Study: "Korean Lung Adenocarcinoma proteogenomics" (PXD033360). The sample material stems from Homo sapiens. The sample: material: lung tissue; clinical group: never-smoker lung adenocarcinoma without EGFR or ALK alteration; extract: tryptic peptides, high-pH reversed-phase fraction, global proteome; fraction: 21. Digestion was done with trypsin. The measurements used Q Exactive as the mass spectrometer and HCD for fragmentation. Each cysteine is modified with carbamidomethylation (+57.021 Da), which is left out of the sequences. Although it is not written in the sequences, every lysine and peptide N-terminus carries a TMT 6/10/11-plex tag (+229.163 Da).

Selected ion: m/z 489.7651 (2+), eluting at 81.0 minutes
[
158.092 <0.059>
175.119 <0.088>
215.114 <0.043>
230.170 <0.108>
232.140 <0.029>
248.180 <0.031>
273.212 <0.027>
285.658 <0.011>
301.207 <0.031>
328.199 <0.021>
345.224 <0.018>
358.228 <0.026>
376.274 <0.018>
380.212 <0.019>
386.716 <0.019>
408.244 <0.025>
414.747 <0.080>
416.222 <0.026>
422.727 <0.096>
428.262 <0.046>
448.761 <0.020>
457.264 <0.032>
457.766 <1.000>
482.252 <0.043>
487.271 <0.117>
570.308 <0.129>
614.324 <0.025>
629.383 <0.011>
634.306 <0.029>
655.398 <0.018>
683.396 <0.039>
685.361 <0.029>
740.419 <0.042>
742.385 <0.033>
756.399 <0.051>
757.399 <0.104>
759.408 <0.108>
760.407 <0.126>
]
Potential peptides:
1. AGEM(ox)LGR, 99%
Theoretical neutral mass: 977.5167 Da
Precursor mass error: -1.1 ppm
Explained intensity: 66%
Protein match: N-acetyl-D-glucosamine kinase (NAGK, Q9UJ70)
Residues: 238-244
Protein's organism: Homo sapiens
Neutral mass: 977.516 Da
Stretches of unproven order: none
Explained peaks:
  175.119 y1
  232.140 y2
  345.224 y3
  301.207 b1
  358.228 b2
  487.271 b3
  634.306 b4
  158.092 y1-NH3
  215.114 y2-NH3
  328.199 y3-NH3
  428.262 y4-CH4SO
  614.324 y6-CH4SO
  570.308 b4-CH4SO
  683.396 b5-CH4SO
  273.212 a1
  457.766 p-CH4SO^2
  230.170 whole tag